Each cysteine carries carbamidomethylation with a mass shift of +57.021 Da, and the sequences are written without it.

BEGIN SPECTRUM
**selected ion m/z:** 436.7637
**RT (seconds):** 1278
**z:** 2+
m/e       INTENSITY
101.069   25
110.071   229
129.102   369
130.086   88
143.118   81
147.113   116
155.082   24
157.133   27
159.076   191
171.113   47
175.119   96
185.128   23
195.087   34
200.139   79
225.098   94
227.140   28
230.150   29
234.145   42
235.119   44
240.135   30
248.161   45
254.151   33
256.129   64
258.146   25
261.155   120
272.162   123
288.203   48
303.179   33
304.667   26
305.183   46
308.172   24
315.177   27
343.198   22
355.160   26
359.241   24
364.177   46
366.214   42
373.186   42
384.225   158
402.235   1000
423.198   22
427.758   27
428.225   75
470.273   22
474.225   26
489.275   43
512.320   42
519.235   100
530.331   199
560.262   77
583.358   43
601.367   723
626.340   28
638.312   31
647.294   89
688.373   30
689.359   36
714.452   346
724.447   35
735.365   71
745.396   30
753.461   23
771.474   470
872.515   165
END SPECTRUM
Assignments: 129.102 y1-H2O, 130.086 y1-NH3, 143.118 int GL-CO, 147.113 y1, 155.082 int PG, 157.133 int LA-CO, 159.076 b2, 171.113 int GL, 185.128 int LA, 200.139 int AK, 230.150 y2-H2O, 248.161 y2, 254.151 b3-H2O, 256.129 int PGT, 272.162 b3, 305.183 y3, 343.198 b4, 384.225 y4-H2O, 402.235 y4, 427.758 p-H2O 2+, 512.320 y5-H2O, 530.331 y5, 583.358 y6-H2O, 601.367 y6, 714.452 y7, 753.461 y8-H2O, 771.474 y8, 872.515 p
Match: TGLAKPGTK 99%
Monoisotopic mass: 871.5127 Da
Mass error: +0.1 ppm
Bond coverage: 8 of 8
Stretches of unproven order: none

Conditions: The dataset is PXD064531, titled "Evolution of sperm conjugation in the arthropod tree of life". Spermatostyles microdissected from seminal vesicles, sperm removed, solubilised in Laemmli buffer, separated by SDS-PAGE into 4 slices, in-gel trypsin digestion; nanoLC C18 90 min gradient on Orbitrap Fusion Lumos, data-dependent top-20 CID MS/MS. Recorded for this sample: organism: Cuerna striata; material: spermatostyles (pooled from several males); extract: SDS-PAGE gel slice, in-gel tryptic digest; fraction: gel slice 3. Proteins were digested with trypsin. For these measurements the instrument was Orbitrap Fusion Lumos.